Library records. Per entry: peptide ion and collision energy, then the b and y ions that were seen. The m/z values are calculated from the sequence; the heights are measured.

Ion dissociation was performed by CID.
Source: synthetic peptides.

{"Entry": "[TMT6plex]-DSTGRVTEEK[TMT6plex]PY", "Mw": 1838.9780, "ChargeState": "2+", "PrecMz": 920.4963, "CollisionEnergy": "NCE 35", "data": [[345.20, 2, "b1"], [602.80, 1, "b9++"], [625.85, 2, "y8++"], [636.39, 7, "y3"], [704.89, 3, "y10++"], [746.40, 3, "b5"], [748.40, 100, "y11++"], [765.43, 8, "y4"], [781.43, 37, "b10++"], [829.96, 6, "b11++"], [845.47, 1, "b6"], [894.48, 2, "y5"], [946.52, 1, "b7"], [995.52, 2, "y6"], [1075.56, 8, "b8"], [1094.59, 4, "y7"], [1204.60, 11, "b9"], [1495.80, 2, "y11"]]}

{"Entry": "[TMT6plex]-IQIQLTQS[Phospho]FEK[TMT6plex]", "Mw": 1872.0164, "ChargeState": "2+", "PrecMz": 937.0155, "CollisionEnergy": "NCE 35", "data": [[343.25, 45, "b1"], [376.28, 100, "y1"], [471.31, 33, "b2"], [474.23, 14, "y5++"], [505.32, 19, "y2"], [524.75, 9, "y6++"], [581.29, 3, "y7++"], [584.40, 41, "b3"], [645.32, 15, "y8++"], [652.39, 79, "y3"], [701.86, 13, "y9++"], [712.46, 45, "b4"], [765.89, 35, "y10++"], [819.39, 37, "y4"], [825.54, 64, "b5"], [926.59, 25, "b6"], [947.44, 5, "y5"], [1048.49, 22, "y6"], [1054.65, 44, "b7"], [1161.58, 21, "y7"], [1221.64, 3, "b8"], [1289.63, 8, "y8"], [1368.71, 3, "b9"], [1402.72, 10, "y9"], [1497.76, 23, "b10"], [1530.78, 9, "y10"]]}

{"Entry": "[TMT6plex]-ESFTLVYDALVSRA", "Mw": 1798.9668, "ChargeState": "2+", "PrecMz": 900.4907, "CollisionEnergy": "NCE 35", "data": [[359.21, 3, "b1"], [366.21, 2, "y7++"], [432.26, 2, "y4"], [446.24, 2, "b2"], [447.74, 4, "y8++"], [553.81, 2, "y10++"], [593.31, 4, "b3"], [604.34, 5, "y11++"], [616.38, 16, "y6"], [677.87, 3, "y12++"], [694.36, 6, "b4"], [721.39, 3, "y13++"], [731.40, 3, "y7"], [807.45, 11, "b5"], [855.97, 100, "b13++"], [906.51, 5, "b6"], [993.54, 4, "y9"], [1069.58, 3, "b7"], [1106.62, 2, "y10"], [1184.60, 13, "b8"], [1207.67, 3, "y11"], [1255.64, 2, "b9"], [1354.74, 3, "y12"], [1368.72, 2, "b10"], [1441.77, 3, "y13"]]}

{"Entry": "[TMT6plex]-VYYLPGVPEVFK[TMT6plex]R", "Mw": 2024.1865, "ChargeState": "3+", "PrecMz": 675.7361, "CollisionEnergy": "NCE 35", "data": [[329.24, 25, "b1"], [340.23, 2, "y3++"], [389.76, 40, "y4++"], [492.30, 15, "b2"], [502.81, 73, "y6++"], [532.38, 2, "y2"], [552.34, 7, "y7++"], [580.85, 4, "y8++"], [629.38, 100, "y9++"], [655.37, 41, "b3"], [685.92, 15, "y10++"], [767.45, 25, "y11++"], [768.45, 78, "b4"], [778.51, 5, "y4"], [848.98, 87, "y12++"], [865.50, 2, "b5"], [907.56, 3, "y5"], [922.52, 25, "b6"], [926.04, 29, "b12++"], [1004.61, 51, "y6"], [1021.59, 25, "b7"], [1103.68, 4, "y7"], [1160.70, 3, "y8"], [1247.69, 4, "b9"], [1257.75, 21, "y9"], [1370.84, 1, "y10"]]}

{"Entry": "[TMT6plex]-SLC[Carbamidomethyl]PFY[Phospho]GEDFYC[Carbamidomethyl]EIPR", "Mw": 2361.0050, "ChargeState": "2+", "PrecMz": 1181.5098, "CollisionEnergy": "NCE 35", "data": [[385.26, 8, "y3"], [430.29, 17, "b2"], [514.30, 5, "y4"], [590.32, 45, "b3"], [643.28, 1, "y10++"], [674.33, 13, "y5"], [687.37, 2, "b4"], [764.79, 1, "y11++"], [834.44, 12, "b5"], [837.39, 13, "y6"], [838.33, 5, "y12++"], [886.85, 3, "y13++"], [966.87, 8, "y14++"], [984.46, 100, "y7"], [1023.41, 3, "y15++"], [1077.47, 20, "b6"], [1099.49, 26, "y8"], [1134.49, 12, "b7"], [1228.53, 4, "y9"], [1263.53, 15, "b8"], [1285.55, 25, "y10"], [1378.56, 61, "b9"], [1525.63, 8, "b10"], [1528.58, 8, "y11"], [1675.65, 12, "y12"], [1688.69, 10, "b11"], [1772.70, 53, "y13"], [1848.72, 2, "b12"], [1932.73, 9, "y14"], [1977.76, 9, "b13"]]}

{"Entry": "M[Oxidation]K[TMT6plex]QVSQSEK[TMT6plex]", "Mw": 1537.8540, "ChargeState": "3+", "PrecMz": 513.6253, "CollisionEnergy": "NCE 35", "data": [[188.64, 1, "y1++"], [253.15, 2, "b2++"], [296.68, 3, "y3++"], [317.18, 69, "b3++"], [360.71, 12, "y4++"], [366.72, 71, "b4++"], [376.28, 45, "y1"], [404.22, 21, "y5++"], [410.23, 42, "b5++"], [453.76, 13, "y6++"], [474.26, 66, "b6++"], [505.32, 100, "y2"], [517.78, 1, "b7++"], [582.30, 25, "b8++"], [592.35, 88, "y3"], [633.36, 18, "b3"], [696.42, 2, "y8++"], [720.41, 29, "y4"], [732.43, 30, "b4"], [807.44, 64, "y5"], [819.46, 13, "b5"], [906.51, 3, "y6"], [947.52, 1, "b6"]]}

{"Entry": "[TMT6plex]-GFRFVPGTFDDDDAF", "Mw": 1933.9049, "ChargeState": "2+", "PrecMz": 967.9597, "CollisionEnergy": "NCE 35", "data": [[495.79, 1, "b7++"], [546.31, 2, "b8++"], [590.36, 3, "b3"], [619.85, 3, "b9++"], [677.36, 39, "b10++"], [697.23, 2, "y6"], [734.87, 37, "b11++"], [737.43, 6, "b4"], [751.33, 1, "y13++"], [792.39, 42, "b12++"], [824.87, 1, "y14++"], [836.50, 31, "b5"], [844.30, 2, "y7"], [849.90, 100, "b13++"], [885.42, 37, "b14++"], [933.55, 2, "b6"], [945.35, 14, "y8"], [990.57, 1, "b7"], [1091.62, 2, "b8"], [1099.42, 19, "y10"], [1198.49, 2, "y11"], [1238.69, 2, "b9"], [1353.72, 2, "b10"]]}

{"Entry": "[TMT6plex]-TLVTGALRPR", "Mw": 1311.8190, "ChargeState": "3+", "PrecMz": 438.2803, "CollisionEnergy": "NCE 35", "data": [[175.12, 25, "y1"], [214.64, 2, "y3++"], [271.18, 8, "y4++"], [272.17, 49, "y2"], [306.70, 9, "y5++"], [331.22, 24, "b1"], [335.21, 24, "y6++"], [385.74, 34, "y7++"], [428.27, 8, "y3"], [444.30, 57, "b2"], [491.81, 30, "y9++"], [521.33, 56, "b8++"], [541.36, 11, "y4"], [543.37, 100, "b3"], [569.86, 44, "b9++"], [612.39, 6, "y5"], [644.42, 15, "b4"], [669.42, 13, "y6"], [701.44, 27, "b5"], [770.46, 11, "y7"], [772.48, 20, "b6"], [869.53, 1, "y8"], [885.56, 4, "b7"]]}

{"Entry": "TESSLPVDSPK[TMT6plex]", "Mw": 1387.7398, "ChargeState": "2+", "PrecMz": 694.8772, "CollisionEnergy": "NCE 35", "data": [[231.10, 1, "b2"], [318.13, 3, "b3"], [376.28, 2, "y1"], [436.26, 14, "y6++"], [473.33, 15, "y2"], [492.80, 4, "y7++"], [518.25, 13, "b5"], [560.36, 10, "y3"], [579.83, 6, "y9++"], [675.39, 9, "y4"], [714.37, 1, "b7"], [774.46, 2, "y5"], [829.39, 3, "b8"], [871.51, 100, "y6"], [916.43, 3, "b9"], [984.59, 1, "y7"]]}

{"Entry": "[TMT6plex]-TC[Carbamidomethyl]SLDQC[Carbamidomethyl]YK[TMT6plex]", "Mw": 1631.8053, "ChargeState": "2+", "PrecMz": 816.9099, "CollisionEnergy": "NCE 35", "data": [[331.22, 7, "b1"], [376.28, 25, "y1"], [491.25, 9, "b2"], [539.34, 19, "y2"], [578.28, 15, "b3"], [651.80, 2, "y8++"], [691.36, 15, "b4"], [699.37, 15, "y3"], [806.39, 100, "b5"], [827.43, 73, "y4"], [934.45, 10, "b6"], [942.46, 27, "y5"], [1055.54, 9, "y6"], [1094.48, 9, "b7"], [1142.57, 15, "y7"], [1257.54, 11, "b8"], [1302.60, 8, "y8"]]}

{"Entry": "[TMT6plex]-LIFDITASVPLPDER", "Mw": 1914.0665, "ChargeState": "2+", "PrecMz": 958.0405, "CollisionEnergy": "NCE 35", "data": [[304.16, 8, "y2"], [343.25, 11, "b1"], [419.19, 2, "y3"], [456.34, 6, "b2"], [456.74, 2, "y8++"], [492.26, 2, "y9++"], [516.24, 1, "y4"], [542.79, 2, "y10++"], [599.33, 4, "y11++"], [603.41, 3, "b3"], [629.33, 4, "y5"], [656.84, 2, "y12++"], [718.43, 24, "b4"], [726.38, 38, "y6"], [730.38, 5, "y13++"], [786.92, 27, "y14++"], [825.45, 26, "y7"], [831.52, 9, "b5"], [912.48, 100, "y8"], [932.57, 17, "b6"], [983.52, 1, "y9"], [1003.60, 9, "b7"], [1084.56, 6, "y10"], [1090.63, 3, "b8"], [1189.70, 6, "b9"], [1197.65, 15, "y11"], [1286.76, 3, "b10"], [1312.67, 11, "y12"], [1399.84, 7, "b11"], [1459.74, 8, "y13"], [1572.83, 6, "y14"], [1611.92, 5, "b13"], [1740.96, 5, "b14"]]}

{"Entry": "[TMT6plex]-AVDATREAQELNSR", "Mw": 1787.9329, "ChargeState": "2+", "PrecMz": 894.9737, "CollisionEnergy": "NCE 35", "data": [[301.21, 7, "b1"], [376.19, 4, "y3"], [400.28, 8, "b2"], [473.73, 2, "y8++"], [489.28, 26, "y4"], [515.30, 57, "b3"], [522.29, 1, "b8++"], [551.78, 1, "y9++"], [586.34, 7, "b4"], [602.31, 2, "y10++"], [618.32, 5, "y5"], [637.83, 100, "y11++"], [650.84, 9, "b10++"], [687.39, 6, "b5"], [695.34, 6, "y12++"], [707.38, 5, "b11++"], [744.87, 3, "y13++"], [746.38, 4, "y6"], [764.40, 15, "b12++"], [807.92, 22, "b13++"], [817.42, 48, "y7"], [843.49, 12, "b6"], [946.46, 17, "y8"], [972.53, 11, "b7"], [1043.57, 3, "b8"], [1102.56, 2, "y9"], [1171.63, 6, "b9"], [1203.61, 1, "y10"], [1274.64, 23, "y11"], [1300.67, 22, "b10"], [1389.67, 2, "y12"], [1413.75, 4, "b11"], [1527.80, 4, "b12"], [1614.83, 6, "b13"]]}

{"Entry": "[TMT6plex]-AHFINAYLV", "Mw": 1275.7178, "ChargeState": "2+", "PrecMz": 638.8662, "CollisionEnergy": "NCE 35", "data": [[231.17, 2, "y2"], [349.71, 1, "b4++"], [394.23, 1, "y3"], [406.73, 5, "b5++"], [442.25, 29, "b6++"], [523.78, 100, "b7++"], [579.31, 7, "y5"], [580.33, 92, "b8++"], [585.33, 2, "b3"], [698.42, 5, "b4"], [812.46, 2, "b5"], [883.50, 5, "b6"], [1046.56, 6, "b7"]]}